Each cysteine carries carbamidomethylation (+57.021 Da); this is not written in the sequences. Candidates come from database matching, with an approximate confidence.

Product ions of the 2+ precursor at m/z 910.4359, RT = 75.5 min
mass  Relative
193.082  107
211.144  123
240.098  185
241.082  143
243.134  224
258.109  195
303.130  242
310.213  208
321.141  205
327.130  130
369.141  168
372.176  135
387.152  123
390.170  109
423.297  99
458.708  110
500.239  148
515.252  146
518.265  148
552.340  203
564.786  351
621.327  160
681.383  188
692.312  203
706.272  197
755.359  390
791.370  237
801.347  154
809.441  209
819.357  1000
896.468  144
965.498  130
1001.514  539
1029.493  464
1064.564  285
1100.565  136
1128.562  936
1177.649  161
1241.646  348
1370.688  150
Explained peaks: y2 at 193.082, int(LP) at 211.144, int(EQ-18) at 240.098, int(EL) at 243.134, int(EQ) at 258.109, y3-18 at 303.130, int(PLV) at 310.213, y3 at 321.141, int(EEQ-18) at 369.141, int(LEE) at 372.176, int(EEQ) at 387.152, int(M(+15.99)EL) at 390.170, int(LPLV) at 423.297, b8(2+) at 458.708, int(LEEQ) at 500.239, b9(2+) at 515.252, int(KM(+15.99)EL) at 518.265, int(PLVLE) at 552.340, b10(2+) at 564.786, b11(2+) at 621.327, int(PLVLEE) at 681.383, y6 at 692.312, b6 at 706.272, b7-64 at 755.359, b7-18 at 801.347, b7 at 819.357, b9-64 at 965.498, y9 at 1001.514, b9 at 1029.493, b10-64 at 1064.564, a10 at 1100.565, b10 at 1128.562, b11-64 at 1177.649, b11 at 1241.646, b12 at 1370.688
Best candidate: GDEKM(+15.99)ELPLVLEEQSS (0.99)
Calculated monoisotopic mass: 1818.8557 Da; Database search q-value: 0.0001; From protein: Protease Do-like 8 (KIW84_011892, A0A9D5BG97); Position in protein: 437-452; Organism: Pisum sativum

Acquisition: Species: Lathyrus oleraceus. Digest: trypsin. Instrument = Orbitrap Eclipse.